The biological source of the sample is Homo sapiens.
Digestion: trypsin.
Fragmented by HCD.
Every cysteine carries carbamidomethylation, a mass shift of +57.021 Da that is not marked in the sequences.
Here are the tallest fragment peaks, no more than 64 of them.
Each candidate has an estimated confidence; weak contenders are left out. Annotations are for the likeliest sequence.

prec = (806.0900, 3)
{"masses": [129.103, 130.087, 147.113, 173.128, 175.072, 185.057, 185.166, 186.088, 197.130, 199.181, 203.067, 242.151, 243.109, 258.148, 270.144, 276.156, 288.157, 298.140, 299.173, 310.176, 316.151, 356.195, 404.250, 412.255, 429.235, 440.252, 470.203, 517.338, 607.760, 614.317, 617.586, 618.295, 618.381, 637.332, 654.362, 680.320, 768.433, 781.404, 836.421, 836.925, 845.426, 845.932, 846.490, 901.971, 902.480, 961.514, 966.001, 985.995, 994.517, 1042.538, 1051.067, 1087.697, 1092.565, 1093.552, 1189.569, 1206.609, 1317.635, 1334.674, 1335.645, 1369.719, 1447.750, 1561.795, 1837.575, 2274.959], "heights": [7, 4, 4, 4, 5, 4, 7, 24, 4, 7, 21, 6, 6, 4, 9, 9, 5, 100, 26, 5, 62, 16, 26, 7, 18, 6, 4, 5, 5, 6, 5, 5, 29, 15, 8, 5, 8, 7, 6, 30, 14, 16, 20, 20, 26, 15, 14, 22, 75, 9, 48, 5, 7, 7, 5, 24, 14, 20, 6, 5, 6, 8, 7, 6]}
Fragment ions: y1-H2O 129.103 | y1-NH3 130.087 | y1 147.113 | a2 175.072 | b2-H2O 185.057 | int(GQ) 186.088 | b2 203.067 | int(QI) 242.151 | int(QN) 243.109 | y2-H2O 258.148 | y2 276.156 | a3 288.157 | b3-H2O 298.140 | int(LGQ) 299.173 | b3 316.151 | int(IQN) 356.195 | y3 404.250 | int(ILGQ) 412.255 | b4 429.235 | y4 517.338 | b6 614.317 | y5 618.381 | y13^2+ 781.404 | y14-H2O^2+ 836.421 | y14-NH3^2+ 836.925 | y14^2+ 845.426 | y14^2+ iso1 845.932 | y7 846.490 | y15^2+ 901.971 | y15^2+ iso1 902.480 | y8 961.514 | y16^2+ 966.001 | y17-NH3^2+ 985.995 | y17^2+ 994.517 | y18-NH3^2+ 1042.538 | y18^2+ 1051.067 | y9 1092.565 | y10-NH3 1189.569 | y10 1206.609 | y11-NH3 1317.635 | y11 1334.674 | y12 1447.750 | y13 1561.795
Match: DSILGQIQNLQNMDLDTIKEK (0.99)
PTMs: none
Elemental formula: C102H174N28O37S
Calculated monoisotopic mass: 2415.2315 Da
Mass error: +6.9 ppm
Intensity explained: 86%
Protein's organism: Homo sapiens
Neutral mass: 2415.248 Da
Order taken from the database: D1-S2, L15-D16